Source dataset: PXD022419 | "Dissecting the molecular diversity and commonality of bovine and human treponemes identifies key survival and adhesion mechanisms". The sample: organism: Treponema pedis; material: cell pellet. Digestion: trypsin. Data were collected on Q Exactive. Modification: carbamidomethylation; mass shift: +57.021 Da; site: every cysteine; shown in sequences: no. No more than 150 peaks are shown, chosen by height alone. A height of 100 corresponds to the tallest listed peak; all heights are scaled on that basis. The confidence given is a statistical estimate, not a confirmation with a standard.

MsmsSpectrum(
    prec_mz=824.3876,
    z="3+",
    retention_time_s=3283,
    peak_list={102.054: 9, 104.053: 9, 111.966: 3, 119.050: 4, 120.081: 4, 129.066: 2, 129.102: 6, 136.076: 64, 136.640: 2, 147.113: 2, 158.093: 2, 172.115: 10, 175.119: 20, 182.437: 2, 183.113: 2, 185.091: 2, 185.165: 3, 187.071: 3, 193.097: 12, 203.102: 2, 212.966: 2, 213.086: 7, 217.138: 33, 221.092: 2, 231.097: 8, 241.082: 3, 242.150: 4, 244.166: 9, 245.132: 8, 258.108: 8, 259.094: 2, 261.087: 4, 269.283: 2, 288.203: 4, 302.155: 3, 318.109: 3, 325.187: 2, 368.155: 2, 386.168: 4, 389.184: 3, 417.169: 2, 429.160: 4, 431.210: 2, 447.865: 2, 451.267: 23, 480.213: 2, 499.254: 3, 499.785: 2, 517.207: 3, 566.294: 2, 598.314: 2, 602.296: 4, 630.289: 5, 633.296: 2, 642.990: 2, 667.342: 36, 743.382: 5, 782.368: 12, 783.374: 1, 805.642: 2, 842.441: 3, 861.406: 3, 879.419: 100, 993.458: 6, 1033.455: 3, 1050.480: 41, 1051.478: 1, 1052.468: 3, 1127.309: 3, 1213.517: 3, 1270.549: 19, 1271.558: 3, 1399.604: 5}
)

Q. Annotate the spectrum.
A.
- 175.12: y1+
- 288.20: y2+
- 451.27: y3+
- 566.29: y4+
- 667.34: y5+
- 782.37: y6+
- 879.42: y7+
- 993.46: y8+
- 1050.48: y9+
- 1270.55: y11+
- 1399.60: y12+
- 245.13: b2+
- 302.16: b3+
- 630.29: b7+
- 743.38: b8+
- 842.44: b9+
- 158.09: y1-NH3+
- 861.41: y7-H2O+
- 431.21: y7-H2O++
- 1033.46: y9-NH3+
- 217.14: a2+
- 602.30: a7+
- 129.07: internal GA
- 185.09: internal PD-CO
- 187.07: internal EG
- 193.10: internal GY-CO
- 203.10: internal TE-CO
- 213.09: internal PD
- 221.09: internal GY
- 231.10: internal TE
- 241.08: internal EE-H2O
- 242.15: internal IGA
- 258.11: internal GAE
- 259.09: internal EE
- 429.16: internal PDTD
- 102.05: E immonium
- 104.05: M immonium
- 136.08: Y immonium
- 783.37: y6+ isotope
- 1051.48: y9+ isotope
- 1271.56: y11+ isotope

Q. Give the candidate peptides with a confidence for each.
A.
  MIGAEGAIVTEEGYGNPDTDYIR: 99%

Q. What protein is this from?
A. Glycine reductase complex proprotein (TPE_0063, S6A2E9, Treponema pedis), residues 306 to 328.

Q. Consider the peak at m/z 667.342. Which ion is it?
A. m/z 667.342: y5+, the last 5 residues (TDYIR), charge 1+.